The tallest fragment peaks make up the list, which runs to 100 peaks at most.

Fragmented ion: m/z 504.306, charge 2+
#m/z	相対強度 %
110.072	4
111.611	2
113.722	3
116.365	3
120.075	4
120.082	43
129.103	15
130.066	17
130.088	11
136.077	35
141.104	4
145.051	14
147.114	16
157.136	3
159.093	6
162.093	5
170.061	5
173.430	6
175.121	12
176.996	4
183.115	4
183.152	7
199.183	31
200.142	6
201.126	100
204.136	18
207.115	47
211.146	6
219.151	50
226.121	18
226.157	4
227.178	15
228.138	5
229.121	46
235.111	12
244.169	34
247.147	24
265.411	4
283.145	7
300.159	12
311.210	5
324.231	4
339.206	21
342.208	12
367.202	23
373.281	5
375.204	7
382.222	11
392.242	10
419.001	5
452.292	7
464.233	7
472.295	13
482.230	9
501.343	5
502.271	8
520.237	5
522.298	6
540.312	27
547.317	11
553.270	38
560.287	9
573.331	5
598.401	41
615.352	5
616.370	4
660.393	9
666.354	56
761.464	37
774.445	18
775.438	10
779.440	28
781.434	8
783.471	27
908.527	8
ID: VFYPQIIK
Conf.: 99%
PTMs: none; Elemental formula: C51H78N10O11; Share of listed intensity explained: 29%; Bonds covered: 6 of 7; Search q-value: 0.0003
Peaks accounted for: y1 = 147.114; y3 = 373.281; y4 = 501.343; y5 = 598.401; y6 = 761.464; y7 = 908.527; b2 = 247.147; y1-18 = 129.103; y1-17 = 130.088; a2 = 219.151; a3 = 382.222; int. PQI = 339.206; int. PQII = 452.292; int. YPQI = 502.271; Imm-F = 120.082; Imm-Y = 136.077
Probably mixed in: DLILADYGK (2+, m/z 504.28): y2 = 204.136; b2 = 229.121; b3 = 342.208; y3 = 367.202; y4 = 482.230; y5 = 553.270; y6 = 666.354; y7 = 779.440

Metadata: Protease used: trypsin. Fragmentation: HCD; instrument: Orbitrap Fusion.